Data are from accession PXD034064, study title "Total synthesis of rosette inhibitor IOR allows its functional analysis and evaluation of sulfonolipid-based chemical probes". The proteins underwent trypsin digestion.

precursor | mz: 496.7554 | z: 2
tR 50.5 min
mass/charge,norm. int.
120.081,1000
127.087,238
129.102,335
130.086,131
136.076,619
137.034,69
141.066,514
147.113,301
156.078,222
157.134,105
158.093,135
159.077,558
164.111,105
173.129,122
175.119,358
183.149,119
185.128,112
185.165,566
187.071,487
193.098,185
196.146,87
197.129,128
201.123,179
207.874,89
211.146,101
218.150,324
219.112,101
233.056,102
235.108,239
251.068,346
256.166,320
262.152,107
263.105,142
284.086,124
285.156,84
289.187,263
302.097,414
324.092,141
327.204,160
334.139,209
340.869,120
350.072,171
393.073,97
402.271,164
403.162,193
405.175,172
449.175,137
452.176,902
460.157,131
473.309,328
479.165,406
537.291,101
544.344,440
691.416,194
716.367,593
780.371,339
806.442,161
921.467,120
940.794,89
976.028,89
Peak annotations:
147.113,y1
218.150,y2
289.187,y3
402.271,y4
473.309,y5
544.344,y6
691.416,y7
806.442,y8
921.467,y9
187.071,b2
302.097,b3
129.102,y1-H2O
130.086,y1-NH3
201.123,y2-NH3
284.086,b3-H2O
159.077,a2
256.166,internal AAL
327.204,internal AALA
334.139,internal DFA
405.175,internal DFAA
120.081,imm. F
Hits: {"ADDFAALAAK": "99%"}
Chemical formula: C44H69N11O15
Calculated monoisotopic mass: 991.4975 Da
Mass error: -1.2 ppm
Explained intensity: 43%
Backbone bonds with an ion: 9 of 9
Source protein: 2,5-dioxovalerate dehydrogenase (GCM10007049_23810, A0A918US13)